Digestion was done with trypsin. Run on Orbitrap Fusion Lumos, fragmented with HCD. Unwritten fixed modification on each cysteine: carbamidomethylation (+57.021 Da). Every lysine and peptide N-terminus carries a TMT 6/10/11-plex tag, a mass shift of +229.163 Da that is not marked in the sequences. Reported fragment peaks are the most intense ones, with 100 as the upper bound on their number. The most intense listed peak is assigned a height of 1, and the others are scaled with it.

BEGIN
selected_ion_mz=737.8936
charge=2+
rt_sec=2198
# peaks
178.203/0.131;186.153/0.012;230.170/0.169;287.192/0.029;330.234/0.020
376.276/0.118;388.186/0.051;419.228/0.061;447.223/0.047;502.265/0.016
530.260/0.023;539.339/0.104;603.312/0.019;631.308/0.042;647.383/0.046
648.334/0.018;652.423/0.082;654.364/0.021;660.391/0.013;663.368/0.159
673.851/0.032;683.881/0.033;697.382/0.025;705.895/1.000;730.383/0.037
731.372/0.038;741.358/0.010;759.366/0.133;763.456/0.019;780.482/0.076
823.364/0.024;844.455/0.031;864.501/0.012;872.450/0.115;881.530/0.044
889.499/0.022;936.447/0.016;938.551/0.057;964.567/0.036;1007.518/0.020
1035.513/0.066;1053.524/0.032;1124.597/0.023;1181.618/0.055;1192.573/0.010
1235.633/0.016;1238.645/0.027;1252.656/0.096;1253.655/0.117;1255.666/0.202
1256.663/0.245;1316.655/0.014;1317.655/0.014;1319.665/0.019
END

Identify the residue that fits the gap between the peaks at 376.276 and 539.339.
gap=163.063; residue=tyrosine (Y); residue mass=163.063

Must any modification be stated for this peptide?
Yes (oxidation on M3).

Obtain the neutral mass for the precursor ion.
It is 1473.773 Da, since (m/z − 1.00728) × 2 gives that value.

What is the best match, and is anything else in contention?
{"GCM(+15.99)TQLYK": "confident, 99%"}

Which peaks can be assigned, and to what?
cleaved tag = 230.170, b(1) = 287.192, y(1) = 376.276, a(2) = 419.228, b(2) = 447.223, b(3)-64 = 530.260, y(2) = 539.339, b(4)-64 = 631.308, y(3) = 652.423, p-64^2+ = 705.895, b(5)-64 = 759.366, y(4)-17 = 763.456, y(4) = 780.482, b(5) = 823.364, y(5)-17 = 864.501, b(6)-64 = 872.450, y(5) = 881.530, b(6) = 936.447, y(6)-64 = 964.567, b(7)-64 = 1035.513, y(7)-64 = 1124.597